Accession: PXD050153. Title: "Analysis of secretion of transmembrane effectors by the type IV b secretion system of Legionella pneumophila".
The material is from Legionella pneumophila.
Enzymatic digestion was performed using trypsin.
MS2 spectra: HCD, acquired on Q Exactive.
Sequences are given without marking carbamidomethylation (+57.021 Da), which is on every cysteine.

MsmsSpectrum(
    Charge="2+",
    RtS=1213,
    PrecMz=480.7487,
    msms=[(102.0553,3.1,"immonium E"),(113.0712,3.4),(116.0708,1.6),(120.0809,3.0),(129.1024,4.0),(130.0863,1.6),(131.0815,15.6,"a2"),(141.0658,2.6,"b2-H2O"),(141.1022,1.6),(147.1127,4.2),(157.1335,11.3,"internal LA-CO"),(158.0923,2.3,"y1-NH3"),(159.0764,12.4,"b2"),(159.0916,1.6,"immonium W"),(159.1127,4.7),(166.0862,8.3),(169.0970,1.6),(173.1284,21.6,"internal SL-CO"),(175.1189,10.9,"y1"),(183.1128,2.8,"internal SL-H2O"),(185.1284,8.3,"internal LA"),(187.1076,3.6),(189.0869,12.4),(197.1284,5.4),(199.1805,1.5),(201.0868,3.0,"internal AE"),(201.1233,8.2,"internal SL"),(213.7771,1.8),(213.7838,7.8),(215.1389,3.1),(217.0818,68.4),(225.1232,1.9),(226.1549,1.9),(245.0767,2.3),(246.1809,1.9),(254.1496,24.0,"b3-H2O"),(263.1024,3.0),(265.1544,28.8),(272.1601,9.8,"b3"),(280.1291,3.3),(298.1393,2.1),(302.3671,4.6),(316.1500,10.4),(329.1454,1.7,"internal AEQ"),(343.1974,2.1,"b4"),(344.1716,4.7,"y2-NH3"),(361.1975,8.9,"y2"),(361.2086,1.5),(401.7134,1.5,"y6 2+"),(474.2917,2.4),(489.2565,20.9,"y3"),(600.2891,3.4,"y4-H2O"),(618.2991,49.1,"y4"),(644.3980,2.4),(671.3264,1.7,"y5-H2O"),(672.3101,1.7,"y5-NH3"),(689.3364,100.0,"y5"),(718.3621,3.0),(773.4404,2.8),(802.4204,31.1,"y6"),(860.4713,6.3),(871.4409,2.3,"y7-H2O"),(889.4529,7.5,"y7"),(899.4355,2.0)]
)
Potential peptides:
- ASLAEQWR (confidence 99%)
Molecular formula: C42H65N13O13
Monoisotopic mass: 959.4825 Da
Error: +0.4 ppm
Share of listed intensity explained: 63%
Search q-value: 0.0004
From protein: UPF0761 membrane protein lpg0643 (lpg0643, Q5ZXT8)
Position in protein: 375-382
Species: Legionella pneumophila
Precursor neutral mass: 959.483 Da